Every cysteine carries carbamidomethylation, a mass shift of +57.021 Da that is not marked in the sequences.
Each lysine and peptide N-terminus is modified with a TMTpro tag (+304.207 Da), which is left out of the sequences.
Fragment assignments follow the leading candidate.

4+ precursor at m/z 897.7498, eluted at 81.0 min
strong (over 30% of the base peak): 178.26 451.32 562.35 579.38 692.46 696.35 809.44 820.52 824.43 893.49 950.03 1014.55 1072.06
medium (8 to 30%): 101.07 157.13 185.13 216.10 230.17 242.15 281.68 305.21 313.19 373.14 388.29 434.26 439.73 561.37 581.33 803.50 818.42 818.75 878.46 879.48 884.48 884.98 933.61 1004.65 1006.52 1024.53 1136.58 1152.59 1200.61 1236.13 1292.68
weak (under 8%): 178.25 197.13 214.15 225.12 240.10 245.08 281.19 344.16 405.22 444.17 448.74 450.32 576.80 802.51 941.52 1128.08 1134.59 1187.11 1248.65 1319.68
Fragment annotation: [(451.32, "y1"), (579.38, "y2"), (692.46, "y3"), (820.52, "y4"), (933.61, "y5"), (1004.65, "y6"), (434.26, "b1"), (581.33, "b2"), (696.35, "b3"), (809.44, "b4"), (1024.53, "b6"), (1152.59, "b7"), (893.49, "b10 2+"), (950.03, "b11 2+"), (1014.55, "b12 2+"), (1072.06, "b13 2+"), (1136.58, "b14 2+"), (1200.61, "b15 2+"), (1236.13, "b16 2+"), (1292.68, "b17 2+"), (561.37, "y2-H2O"), (562.35, "y2-NH3"), (281.68, "y2-NH3 2+"), (802.51, "y4-H2O"), (803.50, "y4-NH3"), (878.46, "b5-H2O"), (1006.52, "b6-H2O"), (884.48, "b10-H2O 2+"), (884.98, "b10-NH3 2+"), (941.52, "b11-NH3 2+"), (1128.08, "b14-NH3 2+"), (1319.68, "b18-NH3 2+"), (157.13, "int. AL-CO"), (185.13, "int. AL"), (214.15, "int. LQ-CO"), (216.10, "int. SQ"), (242.15, "int. LQ"), (245.08, "int. ED"), (313.19, "int. QAL"), (344.16, "int. SQQ"), (373.14, "int. DEQ"), (444.17, "int. DEQA"), (101.07, "imm(Q)"), (305.21, "cleaved tag")]
Possible identities:
1. EFDISQQNSKIEDEQALALQLQK - confident, 99%
Modified residues: only the fixed ones | Formula: C139[13C]21H262N34[15N]6O51 | Theoretical neutral mass: 3586.9664 Da | Precursor error: +1.0 ppm | Explained intensity: 82% | Bond coverage: 19 of 22 | Protein's organism: Mus musculus | Precursor neutral mass: 3586.970 Da

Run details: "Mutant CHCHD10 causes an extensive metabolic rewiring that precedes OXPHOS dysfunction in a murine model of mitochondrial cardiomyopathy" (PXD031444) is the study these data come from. organism=Mus musculus. Sample details: material: heart. Peptides were generated by digestion with trypsin. The measurements used Orbitrap Fusion Lumos as the mass spectrometer and HCD for fragmentation.